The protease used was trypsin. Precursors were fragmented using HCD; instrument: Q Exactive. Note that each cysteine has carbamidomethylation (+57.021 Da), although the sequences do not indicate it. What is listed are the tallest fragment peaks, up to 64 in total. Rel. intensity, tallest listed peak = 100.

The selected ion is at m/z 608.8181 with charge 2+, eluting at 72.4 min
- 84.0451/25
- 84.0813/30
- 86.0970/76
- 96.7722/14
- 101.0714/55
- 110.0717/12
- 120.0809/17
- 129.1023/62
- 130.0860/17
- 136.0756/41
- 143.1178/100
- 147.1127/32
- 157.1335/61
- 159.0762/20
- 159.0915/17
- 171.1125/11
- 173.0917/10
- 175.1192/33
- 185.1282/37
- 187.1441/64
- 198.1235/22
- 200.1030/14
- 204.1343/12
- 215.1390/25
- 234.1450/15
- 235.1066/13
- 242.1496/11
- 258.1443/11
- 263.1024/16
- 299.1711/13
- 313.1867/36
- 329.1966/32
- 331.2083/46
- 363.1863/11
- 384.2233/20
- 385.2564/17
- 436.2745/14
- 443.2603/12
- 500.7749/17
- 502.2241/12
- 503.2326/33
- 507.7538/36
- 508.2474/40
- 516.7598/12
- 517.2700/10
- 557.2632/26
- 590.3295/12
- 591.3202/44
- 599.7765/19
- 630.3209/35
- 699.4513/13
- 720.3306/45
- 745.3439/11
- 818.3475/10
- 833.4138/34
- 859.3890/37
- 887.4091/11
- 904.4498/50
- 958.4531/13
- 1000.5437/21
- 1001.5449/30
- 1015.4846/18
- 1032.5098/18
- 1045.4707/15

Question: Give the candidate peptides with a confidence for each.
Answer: ALQALYGHSEK, almost certain

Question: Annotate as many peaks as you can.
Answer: imm(L/I) = 86.0970; y1-H2O = 129.1023; a2 = 157.1335; imm(Q) = 101.0714; y8 = 904.4498; y6 = 720.3306; imm(Y) = 136.0756; y9-NH3++ = 508.2474; b2 = 185.1282; b3 = 313.1867; y9-H2O++ = 507.7538; y7 = 833.4138; y1 = 147.1127; imm(K-NH3) = 84.0813; y5 = 557.2632; imm(E-H2O) = 84.0451; b4 = 384.2233; y9-NH3 = 1015.4846; y9 = 1032.5098; y1-NH3 = 130.0860; y9++ = 516.7598; imm(H) = 110.0717; y3 = 363.1863; y2-H2O = 258.1443

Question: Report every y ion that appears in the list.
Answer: y1, y3, y5, y6, y7, y8 and y9.

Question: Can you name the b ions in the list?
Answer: b2, b3 and b4.

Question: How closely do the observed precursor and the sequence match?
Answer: The mass error is -2.6 ppm, as the calculated m/z is 608.8197.

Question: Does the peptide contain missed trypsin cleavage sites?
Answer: There are none.